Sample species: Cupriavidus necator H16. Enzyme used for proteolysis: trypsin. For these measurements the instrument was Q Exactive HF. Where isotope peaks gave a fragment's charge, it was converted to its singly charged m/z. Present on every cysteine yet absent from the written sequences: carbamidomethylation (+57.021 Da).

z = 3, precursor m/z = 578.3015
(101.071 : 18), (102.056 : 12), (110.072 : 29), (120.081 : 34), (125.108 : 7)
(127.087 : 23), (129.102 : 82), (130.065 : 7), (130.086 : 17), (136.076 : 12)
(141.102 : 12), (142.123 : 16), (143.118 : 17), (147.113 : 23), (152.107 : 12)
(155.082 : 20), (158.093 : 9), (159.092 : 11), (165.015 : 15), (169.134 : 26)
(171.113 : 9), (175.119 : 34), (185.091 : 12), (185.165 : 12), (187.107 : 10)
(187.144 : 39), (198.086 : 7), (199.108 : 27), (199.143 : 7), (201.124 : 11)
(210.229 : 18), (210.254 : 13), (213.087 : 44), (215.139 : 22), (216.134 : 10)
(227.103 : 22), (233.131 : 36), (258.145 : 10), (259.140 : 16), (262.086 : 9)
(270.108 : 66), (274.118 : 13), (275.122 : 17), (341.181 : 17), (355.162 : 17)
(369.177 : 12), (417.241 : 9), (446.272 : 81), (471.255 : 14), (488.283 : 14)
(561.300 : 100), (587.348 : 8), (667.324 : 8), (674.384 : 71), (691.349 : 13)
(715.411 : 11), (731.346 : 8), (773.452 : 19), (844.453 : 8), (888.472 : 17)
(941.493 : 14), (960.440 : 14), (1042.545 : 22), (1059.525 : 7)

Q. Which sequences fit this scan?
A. SKM(ox)NTIGPDVIDGLTR
Probability: 0.99
Competing matches: none

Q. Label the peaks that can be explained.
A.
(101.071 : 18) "n/a", (102.056 : 12) "n/a", (110.072 : 29) "n/a", (120.081 : 34) "n/a", (125.108 : 7) "n/a"
(127.087 : 23) "n/a", (129.102 : 82) "n/a", (130.065 : 7) "n/a", (130.086 : 17) "n/a", (136.076 : 12) "n/a"
(141.102 : 12) "n/a", (142.123 : 16) "n/a", (143.118 : 17) "n/a", (147.113 : 23) "n/a", (152.107 : 12) "n/a"
(155.082 : 20) "n/a", (158.093 : 9) "y1-NH3", (159.092 : 11) "n/a", (165.015 : 15) "n/a", (169.134 : 26) "n/a"
(171.113 : 9) "n/a", (175.119 : 34) "y1", (185.091 : 12) "n/a", (185.165 : 12) "n/a", (187.107 : 10) "n/a"
(187.144 : 39) "n/a", (198.086 : 7) "n/a", (199.108 : 27) "b2-NH3", (199.143 : 7) "n/a", (201.124 : 11) "n/a"
(210.229 : 18) "n/a", (210.254 : 13) "n/a", (213.087 : 44) "n/a", (215.139 : 22) "n/a", (216.134 : 10) "b2"
(227.103 : 22) "n/a", (233.131 : 36) "n/a", (258.145 : 10) "n/a", (259.140 : 16) "y2-NH3", (262.086 : 9) "n/a"
(270.108 : 66) "int(GPD)", (274.118 : 13) "n/a", (275.122 : 17) "n/a", (341.181 : 17) "n/a", (355.162 : 17) "n/a"
(369.177 : 12) "int(GPDV)", (417.241 : 9) "n/a", (446.272 : 81) "y4", (471.255 : 14) "n/a", (488.283 : 14) "n/a"
(561.300 : 100) "y5", (587.348 : 8) "n/a", (667.324 : 8) "n/a", (674.384 : 71) "y6", (691.349 : 13) "b6"
(715.411 : 11) "n/a", (731.346 : 8) "b7-NH3", (773.452 : 19) "y7", (844.453 : 8) "n/a", (888.472 : 17) "y8"
(941.493 : 14) "n/a", (960.440 : 14) "b9", (1042.545 : 22) "y10", (1059.525 : 7) "b10"

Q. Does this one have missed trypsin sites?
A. 1 found, after K2.

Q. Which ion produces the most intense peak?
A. Ion y5 is the peak at m/z 561.300: the last 5 residues (DGLTR), charge 1+.

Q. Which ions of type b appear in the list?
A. b2, b6, b9 and b10.

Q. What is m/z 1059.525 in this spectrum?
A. The annotation at m/z 1059.525 is b10, which stands for the first 10 residues (SKMNTIGPDV), charge 1+.